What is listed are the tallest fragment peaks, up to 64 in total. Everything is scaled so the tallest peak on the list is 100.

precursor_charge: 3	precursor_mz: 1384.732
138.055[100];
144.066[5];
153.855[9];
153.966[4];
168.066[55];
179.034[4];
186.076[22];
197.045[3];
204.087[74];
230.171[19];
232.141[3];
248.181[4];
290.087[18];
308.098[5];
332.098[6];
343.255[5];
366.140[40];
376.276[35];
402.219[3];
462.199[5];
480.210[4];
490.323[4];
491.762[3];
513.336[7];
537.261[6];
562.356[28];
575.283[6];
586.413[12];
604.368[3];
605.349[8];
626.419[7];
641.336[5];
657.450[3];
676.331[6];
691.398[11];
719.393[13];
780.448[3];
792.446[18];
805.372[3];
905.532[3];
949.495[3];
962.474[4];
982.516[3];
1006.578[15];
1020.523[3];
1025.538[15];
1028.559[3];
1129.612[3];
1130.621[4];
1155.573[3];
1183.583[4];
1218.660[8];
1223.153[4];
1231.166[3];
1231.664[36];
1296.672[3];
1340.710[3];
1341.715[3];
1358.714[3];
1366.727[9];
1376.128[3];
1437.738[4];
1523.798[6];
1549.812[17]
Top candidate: [+229.1629]-FPETWVWDIVTVNSTGLAEVEMTVPDTITEWK[+229.1629] (90%)
Mods: a TMT 6/10/11-plex tag on the N-terminus and a TMT 6/10/11-plex tag on K32
Elemental formula: C186[13C]8H293N39[15N]2O57S
Calculated monoisotopic mass: 4151.1219 Da
Intensity explained: 21%
From protein: Murinoglobulin-1 (Mug1, P28665)
Precursor neutral mass: 4151.174 Da
Stretches of unproven order: F1-E21, M22-V24, P25-D26
Identified fragments:
376.276	y1 +K[+229.1629]
562.356	y2 +W
691.398	y3 +E
792.446	y4 +T
905.532	y5 +I
1006.578	y6 +T
1218.660	y8 +PD
1549.812	y11 +MTV
230.171	whole tag

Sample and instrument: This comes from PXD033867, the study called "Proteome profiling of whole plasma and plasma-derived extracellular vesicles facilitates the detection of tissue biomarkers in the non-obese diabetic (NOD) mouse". The sample originates from Mus musculus. Conditions of this sample: strain: NOD; fraction: HiRIEF fraction 02. Digest: trypsin. Fragment spectra were generated by HCD and measured on Q Exactive HF.